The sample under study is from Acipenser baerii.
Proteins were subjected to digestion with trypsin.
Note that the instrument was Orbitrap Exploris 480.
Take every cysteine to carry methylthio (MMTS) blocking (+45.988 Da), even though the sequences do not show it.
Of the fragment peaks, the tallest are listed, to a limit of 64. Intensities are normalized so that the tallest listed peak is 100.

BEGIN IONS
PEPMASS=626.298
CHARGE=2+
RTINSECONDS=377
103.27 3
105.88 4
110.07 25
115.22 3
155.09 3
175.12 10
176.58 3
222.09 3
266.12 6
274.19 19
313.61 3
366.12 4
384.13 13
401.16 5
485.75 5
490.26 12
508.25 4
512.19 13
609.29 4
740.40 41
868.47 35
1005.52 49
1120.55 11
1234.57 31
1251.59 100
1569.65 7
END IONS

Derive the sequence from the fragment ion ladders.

The neutral mass of the precursor (m/z 626.298, 2+) is 1250.581 Da.

The y series is read from the C-terminus and starts from water plus a proton (19.018):
y1 175.12: +156.10 = R
y2 274.19: +99.07 = V
y4 490.26: +216.07 = a gap consistent with D + T, or E + S
y6 740.40: +250.14 = a gap consistent with H + L/I
y7 868.47: +128.07 = Q
y8 1005.52: +137.05 = H
y9 1120.55: +115.03 = D
Remaining mass between the last y ion and MH+: 131.04 = M

Starting from a proton (1.007), the b series reads from the N-terminus:
b? 384.13: +383.12 = an unresolved gap
b? 512.19: +128.06 = Q

These singly charged ions give only part of the sequence: MDHQ[250.14 Da][216.07 Da]VR.

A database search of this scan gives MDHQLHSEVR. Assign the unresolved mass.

The gap of 250.14 is LH, calculated 250.143.
The gap of 216.07 is SE, calculated 216.075.
Total: 1250.583 Da calculated, 1250.581 Da from the precursor.

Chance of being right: 0.99
Assignments: imm(H) 110.07, y1 175.12, internal HQ 266.12, y2 274.19, b3-H2O 366.12, b3 384.13, y4 490.26, b4 512.19, y6 740.40, y7 868.47, y8 1005.52, y9 1120.55, p 1251.59